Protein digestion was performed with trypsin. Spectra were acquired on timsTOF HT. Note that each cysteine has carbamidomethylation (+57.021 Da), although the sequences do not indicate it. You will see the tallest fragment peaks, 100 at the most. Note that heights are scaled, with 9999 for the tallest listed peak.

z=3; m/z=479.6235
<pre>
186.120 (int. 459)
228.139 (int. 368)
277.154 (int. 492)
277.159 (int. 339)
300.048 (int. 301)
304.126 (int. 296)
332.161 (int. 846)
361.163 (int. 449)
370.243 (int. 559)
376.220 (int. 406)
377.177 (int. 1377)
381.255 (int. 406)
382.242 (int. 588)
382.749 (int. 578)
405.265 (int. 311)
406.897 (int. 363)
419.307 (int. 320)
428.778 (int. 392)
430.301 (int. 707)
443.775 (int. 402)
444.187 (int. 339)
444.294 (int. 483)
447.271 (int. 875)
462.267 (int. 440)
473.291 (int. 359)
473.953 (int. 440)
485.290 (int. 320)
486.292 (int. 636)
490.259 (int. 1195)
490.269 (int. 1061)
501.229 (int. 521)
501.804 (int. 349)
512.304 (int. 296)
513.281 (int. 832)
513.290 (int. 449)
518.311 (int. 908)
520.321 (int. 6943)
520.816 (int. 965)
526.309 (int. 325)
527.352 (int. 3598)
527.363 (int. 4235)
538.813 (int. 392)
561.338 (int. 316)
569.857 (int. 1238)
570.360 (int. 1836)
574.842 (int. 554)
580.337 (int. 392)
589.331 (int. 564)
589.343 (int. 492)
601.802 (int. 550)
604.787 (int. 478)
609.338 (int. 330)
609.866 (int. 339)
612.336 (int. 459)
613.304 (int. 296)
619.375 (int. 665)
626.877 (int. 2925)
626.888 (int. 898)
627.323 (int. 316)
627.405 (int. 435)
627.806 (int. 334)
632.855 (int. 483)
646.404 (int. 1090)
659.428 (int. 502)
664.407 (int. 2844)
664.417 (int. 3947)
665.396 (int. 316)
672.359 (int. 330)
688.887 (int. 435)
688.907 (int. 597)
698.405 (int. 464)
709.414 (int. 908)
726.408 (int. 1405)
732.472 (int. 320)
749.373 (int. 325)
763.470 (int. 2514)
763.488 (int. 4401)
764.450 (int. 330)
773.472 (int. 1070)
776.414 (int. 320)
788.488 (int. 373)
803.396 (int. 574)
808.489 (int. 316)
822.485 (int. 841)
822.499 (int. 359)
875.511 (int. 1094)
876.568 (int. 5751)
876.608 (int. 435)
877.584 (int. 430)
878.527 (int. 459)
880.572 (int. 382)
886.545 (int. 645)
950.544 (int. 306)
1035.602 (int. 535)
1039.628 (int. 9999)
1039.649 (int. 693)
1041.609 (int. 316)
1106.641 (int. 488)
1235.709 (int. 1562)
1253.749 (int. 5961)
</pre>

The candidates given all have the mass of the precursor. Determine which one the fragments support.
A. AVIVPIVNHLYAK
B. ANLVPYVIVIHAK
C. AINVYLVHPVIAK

Answer: C, AINVYLVHPVIAK.

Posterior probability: 99%
Identified fragments: internal YL (277.154) | y7++ (382.242) | y4 (430.301) | internal LVHP (447.271) | precursor-NH3+++ (473.953) | internal INVY (490.269) | internal YLVH (513.281) | y9++ (520.321) | y5 (527.352) | y10-NH3++ (561.338) | y10++ (569.857) | y11++ (626.877) | y6 (664.417) | y7 (763.488) | y8 (876.568) | y9 (1039.628) | b10 (1106.641) | y11-NH3 (1235.709)